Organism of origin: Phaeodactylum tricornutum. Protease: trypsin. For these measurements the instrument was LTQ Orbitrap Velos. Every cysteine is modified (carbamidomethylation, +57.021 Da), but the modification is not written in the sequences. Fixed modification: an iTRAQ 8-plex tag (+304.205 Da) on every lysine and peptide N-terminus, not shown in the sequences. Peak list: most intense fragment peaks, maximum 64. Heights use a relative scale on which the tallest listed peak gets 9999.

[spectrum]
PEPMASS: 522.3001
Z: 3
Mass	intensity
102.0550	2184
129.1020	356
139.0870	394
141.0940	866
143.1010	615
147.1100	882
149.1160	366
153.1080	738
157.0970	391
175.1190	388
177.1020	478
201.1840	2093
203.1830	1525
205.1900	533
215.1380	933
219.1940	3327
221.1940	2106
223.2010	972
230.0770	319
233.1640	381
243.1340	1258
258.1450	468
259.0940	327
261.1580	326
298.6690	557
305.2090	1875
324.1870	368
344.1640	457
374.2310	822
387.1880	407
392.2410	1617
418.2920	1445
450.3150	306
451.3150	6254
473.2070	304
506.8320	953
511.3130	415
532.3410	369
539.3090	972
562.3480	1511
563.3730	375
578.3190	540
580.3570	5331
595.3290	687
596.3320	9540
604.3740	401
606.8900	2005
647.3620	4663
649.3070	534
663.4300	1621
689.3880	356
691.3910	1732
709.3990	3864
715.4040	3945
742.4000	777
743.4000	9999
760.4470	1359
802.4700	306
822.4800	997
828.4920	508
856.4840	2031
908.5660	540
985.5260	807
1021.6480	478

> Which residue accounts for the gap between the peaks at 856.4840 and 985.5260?
The residue mass of glutamate (E) is 129.0426, which matches the gap of 129.0420.

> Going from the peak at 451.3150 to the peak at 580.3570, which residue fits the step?
A gap of 129.0420 fits glutamate (E), residue mass 129.0426.

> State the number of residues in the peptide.
Length: 8 residues.

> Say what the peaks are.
[(743.40, "b4"), (596.33, "b3"), (451.32, "y1"), (580.36, "y2"), (715.40, "a4"), (709.40, "y3"), (102.06, "immonium E"), (856.48, "b5"), (305.21, "cleaved tag"), (691.39, "y3-H2O"), (392.24, "b1"), (562.35, "y2-H2O"), (243.13, "int LE"), (822.48, "y4"), (539.31, "b2"), (215.14, "int LE-CO"), (985.53, "b6"), (578.32, "b3-H2O"), (828.49, "a5"), (511.31, "a2"), (233.16, "int FL-CO"), (261.16, "int FL")]

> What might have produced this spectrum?
SFGFLEEK
Reliability: confident

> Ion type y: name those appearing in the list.
y1, y2, y3 and y4.

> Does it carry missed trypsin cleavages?
No.